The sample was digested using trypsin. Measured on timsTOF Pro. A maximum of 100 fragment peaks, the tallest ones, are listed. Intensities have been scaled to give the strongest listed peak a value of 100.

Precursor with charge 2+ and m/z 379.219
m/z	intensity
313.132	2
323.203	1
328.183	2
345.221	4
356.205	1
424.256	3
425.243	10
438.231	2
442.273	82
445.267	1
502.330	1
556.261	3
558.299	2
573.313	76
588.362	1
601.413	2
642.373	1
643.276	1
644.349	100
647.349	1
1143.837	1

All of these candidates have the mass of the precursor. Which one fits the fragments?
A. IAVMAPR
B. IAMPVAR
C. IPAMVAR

Select B (IAMPVAR). A count of matched b and y ions gives 2 for A, 4 for B and 2 for C.

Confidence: 99%
Peak labels: 644.349 -> y6; 442.273 -> y4; 573.313 -> y5; 425.243 -> y4-NH3; 345.221 -> y3